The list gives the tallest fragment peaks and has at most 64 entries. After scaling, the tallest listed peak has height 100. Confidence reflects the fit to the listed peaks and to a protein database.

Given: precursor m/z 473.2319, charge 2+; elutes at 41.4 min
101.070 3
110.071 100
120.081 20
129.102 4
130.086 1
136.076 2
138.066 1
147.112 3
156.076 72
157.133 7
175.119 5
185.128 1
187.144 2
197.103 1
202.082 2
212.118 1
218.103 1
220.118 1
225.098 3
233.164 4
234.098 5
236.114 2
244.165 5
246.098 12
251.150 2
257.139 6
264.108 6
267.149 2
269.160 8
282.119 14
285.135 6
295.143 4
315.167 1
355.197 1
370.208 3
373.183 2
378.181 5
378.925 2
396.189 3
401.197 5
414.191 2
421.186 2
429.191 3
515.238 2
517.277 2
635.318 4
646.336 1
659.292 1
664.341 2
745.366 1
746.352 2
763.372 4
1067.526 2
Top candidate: GSHFFTLH (0.99)
Molecular formula: C45H60N12O11; Calculated monoisotopic mass: 944.4505 Da; Matched intensity: 74%; Bond coverage: 5 of 7; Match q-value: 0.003; Protein match: Ferritin/DPS domain-containing protein (HMPREF9195_00594, A0AA87NTL7); Position in protein: 32-39; Cleavage: one end was not made by the enzyme; Order taken from the database: G1-H3
Peak labels:
- 110.071: immonium H
- 120.081: immonium F
- 138.066: y1-18
- 156.076: y1
- 197.103: int. SH-28
- 225.098: int. SH
- 251.150: y2-18
- 257.139: int. HF-28
- 264.108: b3-18
- 267.149: int. FF-28
- 269.160: y2
- 282.119: b3
- 285.135: int. HF
- 295.143: int. FF
- 370.208: y3
- 378.181: int. FFT-18
- 396.189: int. FFT
- 429.191: b4
- 517.277: y4
- 646.336: y5-18
- 659.292: b6-18
- 664.341: y5

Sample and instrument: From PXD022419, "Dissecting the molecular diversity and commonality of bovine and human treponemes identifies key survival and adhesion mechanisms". Enzyme: trypsin. Measurements were performed with Q Exactive as the instrument.